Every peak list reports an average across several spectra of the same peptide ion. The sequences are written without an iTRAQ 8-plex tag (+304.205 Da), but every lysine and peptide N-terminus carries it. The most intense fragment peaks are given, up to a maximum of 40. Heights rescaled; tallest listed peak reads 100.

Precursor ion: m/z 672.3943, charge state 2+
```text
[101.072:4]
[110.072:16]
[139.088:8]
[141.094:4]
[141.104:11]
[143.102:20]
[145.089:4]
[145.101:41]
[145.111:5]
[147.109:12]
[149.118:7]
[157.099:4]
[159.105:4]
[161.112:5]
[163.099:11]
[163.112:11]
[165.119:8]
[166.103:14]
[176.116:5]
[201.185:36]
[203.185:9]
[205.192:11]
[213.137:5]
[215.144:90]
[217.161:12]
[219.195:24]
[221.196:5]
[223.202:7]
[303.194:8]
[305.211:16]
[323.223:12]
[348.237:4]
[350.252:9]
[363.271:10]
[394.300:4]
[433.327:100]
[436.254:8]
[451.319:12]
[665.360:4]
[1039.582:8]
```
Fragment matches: 305.21 (tag ion) | 436.25 (b(1)) | 451.32 (y(1)) | 665.36 (b(4))
Sequence: MASAVEK
Posterior probability: 0.90
Mods: only the fixed ones | Matched intensity: 7% | Backbone bonds with an ion: 3 of 6 | From protein: Ribulokinase (araB, P08204) | Taxon: Escherichia coli | Order not fixed by the main ion series: A2-A4, V5-E6

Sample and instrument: This one is from Escherichia coli. Spectra were acquired by HCD fragmentation.